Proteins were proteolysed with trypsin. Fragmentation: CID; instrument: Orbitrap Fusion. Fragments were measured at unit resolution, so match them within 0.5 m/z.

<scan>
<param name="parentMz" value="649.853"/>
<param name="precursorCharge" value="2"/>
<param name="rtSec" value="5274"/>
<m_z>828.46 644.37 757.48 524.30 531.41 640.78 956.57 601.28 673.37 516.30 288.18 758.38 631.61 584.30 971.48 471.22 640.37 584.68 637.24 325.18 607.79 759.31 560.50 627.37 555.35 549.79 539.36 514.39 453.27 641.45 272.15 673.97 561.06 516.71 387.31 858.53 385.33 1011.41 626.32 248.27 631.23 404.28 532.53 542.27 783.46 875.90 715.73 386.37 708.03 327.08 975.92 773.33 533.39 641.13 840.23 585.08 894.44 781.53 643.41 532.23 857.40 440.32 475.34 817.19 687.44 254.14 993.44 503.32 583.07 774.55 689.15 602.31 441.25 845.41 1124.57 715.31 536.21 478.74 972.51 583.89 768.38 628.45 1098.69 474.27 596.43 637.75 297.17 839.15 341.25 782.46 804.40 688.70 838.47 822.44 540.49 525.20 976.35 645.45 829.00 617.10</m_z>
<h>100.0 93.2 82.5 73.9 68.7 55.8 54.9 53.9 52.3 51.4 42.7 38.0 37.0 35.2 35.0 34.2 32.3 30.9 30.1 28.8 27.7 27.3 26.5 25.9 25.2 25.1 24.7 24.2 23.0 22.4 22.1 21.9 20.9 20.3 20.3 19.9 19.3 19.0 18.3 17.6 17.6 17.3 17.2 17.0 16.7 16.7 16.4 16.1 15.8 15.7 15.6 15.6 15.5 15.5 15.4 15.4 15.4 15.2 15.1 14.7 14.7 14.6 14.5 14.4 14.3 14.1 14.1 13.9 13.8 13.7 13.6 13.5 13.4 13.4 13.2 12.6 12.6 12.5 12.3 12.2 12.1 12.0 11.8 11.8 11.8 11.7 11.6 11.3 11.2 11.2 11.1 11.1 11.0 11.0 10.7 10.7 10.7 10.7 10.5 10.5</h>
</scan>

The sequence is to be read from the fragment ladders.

For the precursor at m/z 649.853 in charge state 2+, the neutral mass is 1297.691 Da.

Beginning at water plus a proton (19.018), read the y ions from the C-terminus:
y2 288.18: +269.16 = a gap (could be L/I + R, in either order)
y3 387.31: +99.13 = V
y4 516.30: +128.99 = E
y5 644.37: +128.07 = K/Q
y6 757.48: +113.11 = L/I
y7 828.46: +70.98 = A
y8 956.57: +128.11 = K/Q
y10 1098.69: +142.12 = a mass that would fit A + A
How far from the last y ion to MH+? 200.01 = a gap (could be A + E, or L/I + S, or T + V, in either order)

Start at 1.007 (a proton) and follow the b series from the N-terminus:
b? 272.15: +271.14 = a gap (could be D + R, in either order)
b? 471.22: +199.07 = a gap (could be A + K/Q, in either order)
b? 542.27: +71.05 = A
b? 783.46: +241.19 = a gap (could be K/Q + L/I, in either order)
b? 1011.41: +227.95 = a gap (could be D + L/I, or E + V, or M + P, or N + N, in either order)
b? 1124.57: +113.16 = L/I
Interval from the last b ion to the full peptide (MH+ less H2O): 156.12 = R

Given the precursor mass, the b ion at 272.15 and the y ion at 1098.69 break bonds that are 71.13 apart: A
Given the precursor mass, the b ion at 272.15 and the y ion at 956.57 break bonds that are 70.99 apart: A

Combined: [200.01]AA(K/Q)AL(K/Q)EVLR. These steps give only the mass of each gap. I and L are not distinguished.

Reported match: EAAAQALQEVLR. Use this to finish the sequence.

The gap of 200.01 is EA, calculated 200.080.
Calculated mass 1297.699 Da; observed 1297.691 Da.

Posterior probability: 0.99
Interpreted peaks: 254.14 (b3-H2O+); 272.15 (b3+); 288.18 (y2+); 325.18 (b4-H2O+); 387.31 (y3+); 453.27 (b5-H2O+); 471.22 (b5+); 516.30 (y4+); 542.27 (b6+); 626.32 (y5-H2O+); 627.37 (y5-NH3+ or a7+); 640.78 (prec-H2O++); 644.37 (y5+); 645.45 (y5+ isotope); 757.48 (y6+); 758.38 (y6+ isotope); 783.46 (b8+); 828.46 (y7+); 894.44 (b9-H2O+); 956.57 (y8+); 1011.41 (b10+); 1098.69 (y10+); 1124.57 (b11+)